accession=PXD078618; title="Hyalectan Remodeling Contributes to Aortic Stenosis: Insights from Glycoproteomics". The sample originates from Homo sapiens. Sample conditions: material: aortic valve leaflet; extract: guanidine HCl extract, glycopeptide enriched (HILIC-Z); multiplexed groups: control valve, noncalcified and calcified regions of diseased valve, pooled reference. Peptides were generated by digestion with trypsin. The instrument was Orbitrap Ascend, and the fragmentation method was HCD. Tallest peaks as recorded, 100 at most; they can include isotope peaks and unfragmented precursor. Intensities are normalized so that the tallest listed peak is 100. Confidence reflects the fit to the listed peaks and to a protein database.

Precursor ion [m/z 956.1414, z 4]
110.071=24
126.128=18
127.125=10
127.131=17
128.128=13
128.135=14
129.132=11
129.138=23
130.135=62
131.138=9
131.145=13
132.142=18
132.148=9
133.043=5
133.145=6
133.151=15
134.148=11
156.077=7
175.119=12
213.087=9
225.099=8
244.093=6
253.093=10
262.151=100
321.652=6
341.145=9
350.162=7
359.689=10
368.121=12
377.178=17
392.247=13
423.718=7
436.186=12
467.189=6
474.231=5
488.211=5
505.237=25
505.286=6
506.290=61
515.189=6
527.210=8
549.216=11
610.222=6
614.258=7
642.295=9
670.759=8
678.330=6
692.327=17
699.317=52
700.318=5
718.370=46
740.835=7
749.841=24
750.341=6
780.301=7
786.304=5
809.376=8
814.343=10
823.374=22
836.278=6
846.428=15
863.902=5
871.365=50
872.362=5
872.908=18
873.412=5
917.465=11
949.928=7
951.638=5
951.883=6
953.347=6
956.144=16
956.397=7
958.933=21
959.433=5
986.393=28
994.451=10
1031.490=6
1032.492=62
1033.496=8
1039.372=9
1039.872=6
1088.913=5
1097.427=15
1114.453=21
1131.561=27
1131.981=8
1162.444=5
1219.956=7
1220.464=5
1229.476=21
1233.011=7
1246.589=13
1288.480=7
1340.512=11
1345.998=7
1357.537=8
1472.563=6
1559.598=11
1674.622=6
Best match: (+304.21)-SNPDQADVDHDFVGDAC(+57.02)DSDQDQDGDGHQDSR
ID confidence: near certain, 99%
Modified residues: a TMTpro tag on the N-terminus and carbamidomethylation on C17; Calculated mass: 3820.5336 Da; Error: +0.8 ppm; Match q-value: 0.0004; Source protein: Cartilage oligomeric matrix protein (COMP, P49747); Protein positions: 414-445; Species: Homo sapiens; Stretches of unproven order: P3-D4, G14-D15
Fragment assignments: 175.119 y1, 262.151 y2, 377.178 y3, 505.237 y4, 642.295 y5, 321.652 y5++, 699.317 y6, 350.162 y6++, 814.343 y7, 871.365 y8, 436.186 y8++, 986.393 y9, 1114.453 y10, 1229.476 y11, 1357.537 y12, 1472.563 y13, 1559.598 y14, 780.301 y14++, 1674.622 y15, 953.347 y17++, 1039.372 y19++, 1088.913 y20++, 1162.444 y21++, 1219.956 y22++, 1288.480 y23++, 1345.998 y24++, 392.247 b1, 506.290 b2, 718.370 b4, 846.428 b5, 917.465 b6, 1032.492 b7, 1131.561 b8, 1246.589 b9, 692.327 b10++, 749.841 b11++, 823.374 b12++, 872.908 b13++, 958.933 b15++, 994.451 b16++, 1131.981 b18++, 1233.011 b20++, 488.211 y4-NH3, 1097.427 y10-NH3, 549.216 y10-NH3++, 1340.512 y12-NH3, 670.759 y12-NH3++, 740.835 b11-H2O++, 863.902 b13-H2O++, 949.928 b15-H2O++, 951.638 p-H2O++++, 951.883 p-NH3++++, 956.144 p++++, 213.087 int PD, 225.099 int DH-CO, 244.093 int DQ, 253.093 int DH, 341.145 int PDQ, 368.121 int DHD, 467.189 int DVDH, 515.189 int DHDF, 527.210 int PDQAD, 110.071 immonium H, 133.043 immonium C(cam), 126.128 reporter, 127.125 reporter, 127.131 reporter, 128.128 reporter, 128.135 reporter, 129.132 reporter, 129.138 reporter, 130.135 reporter, 131.138 reporter, 131.145 reporter, 132.142 reporter, 132.148 reporter, 133.145 reporter, 133.151 reporter, 134.148 reporter, 700.318 y6 iso1, 750.341 b11++ iso1, 872.362 y8 iso1, 873.412 b13++ iso1, 956.397 p++++ iso1, 959.433 b15++ iso1, 1033.496 b7 iso1, 1039.872 y19++ iso1, 1220.464 y22++ iso1